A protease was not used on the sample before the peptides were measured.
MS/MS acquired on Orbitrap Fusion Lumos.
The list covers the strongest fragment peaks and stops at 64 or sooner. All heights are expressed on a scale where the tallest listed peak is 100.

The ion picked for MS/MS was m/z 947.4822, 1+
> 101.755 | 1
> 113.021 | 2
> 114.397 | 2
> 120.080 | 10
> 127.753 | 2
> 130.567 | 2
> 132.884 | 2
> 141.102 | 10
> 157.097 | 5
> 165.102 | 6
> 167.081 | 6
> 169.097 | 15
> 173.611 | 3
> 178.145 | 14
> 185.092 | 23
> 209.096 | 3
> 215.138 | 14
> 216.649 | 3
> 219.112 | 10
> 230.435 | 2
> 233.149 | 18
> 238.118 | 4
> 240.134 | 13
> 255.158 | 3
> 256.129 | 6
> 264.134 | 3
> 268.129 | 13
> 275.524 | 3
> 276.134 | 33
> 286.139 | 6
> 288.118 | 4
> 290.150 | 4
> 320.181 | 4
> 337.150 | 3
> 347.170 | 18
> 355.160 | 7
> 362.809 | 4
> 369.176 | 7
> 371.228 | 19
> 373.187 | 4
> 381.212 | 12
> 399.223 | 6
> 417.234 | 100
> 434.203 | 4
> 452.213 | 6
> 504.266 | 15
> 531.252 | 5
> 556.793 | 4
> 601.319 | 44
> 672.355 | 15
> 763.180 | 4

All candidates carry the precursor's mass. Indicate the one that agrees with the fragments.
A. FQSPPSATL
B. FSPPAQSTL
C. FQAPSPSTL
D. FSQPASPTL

C, that is, FQAPSPSTL. b and y ions that find a matching peak: 3 for A, 2 for B, 9 for C and 3 for D.

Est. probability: 0.99
Labelled peaks:
120.08	immonium F
141.10	int AP-CO
157.10	int PS-CO
167.08	int PS-H2O
169.10	int AP
185.09	int PS
215.14	y2-H2O
233.15	y2
238.12	int APS-H2O
256.13	int APS
268.13	int PST-H2O
276.13	b2
286.14	int PST
320.18	y3
347.17	b3
369.18	int PSPS
399.22	y4-H2O
417.23	y4
504.27	y5
531.25	b5
601.32	y6
672.36	y7